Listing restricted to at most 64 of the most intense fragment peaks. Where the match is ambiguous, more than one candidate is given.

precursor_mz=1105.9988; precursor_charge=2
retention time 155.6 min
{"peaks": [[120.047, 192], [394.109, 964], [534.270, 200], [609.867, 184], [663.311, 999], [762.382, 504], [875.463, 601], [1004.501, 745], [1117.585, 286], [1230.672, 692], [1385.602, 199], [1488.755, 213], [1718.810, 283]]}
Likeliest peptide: M(+15.99)DMVDDEELLELVEMEVR
Confidence: 0.55
Close rivals: MDM(+15.99)VDDEELLELVEMEVR - 0.45
Source protein: Elongation factor Tu (tuf, B9L7I8)
Location: 138-155
Fragment assignments, assuming the first: 120.047 is a1; 394.109 is b3; 534.270 is y4; 663.311 is y5; 762.382 is y6; 875.463 is y7; 1004.501 is y8; 1117.585 is y9; 1230.672 is y10; 1385.602 is b12-CH4SO; 1488.755 is y12; 1718.810 is y14

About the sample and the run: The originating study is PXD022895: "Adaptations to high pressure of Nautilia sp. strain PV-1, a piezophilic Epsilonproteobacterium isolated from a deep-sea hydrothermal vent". Species: Nautilia sp. PV-1. Experimental condition: strain: PV-1; material: cells; genome: NZ_CP026530. The peptides come from proteins digested with trypsin. Instrument for these spectra: Q Exactive HF.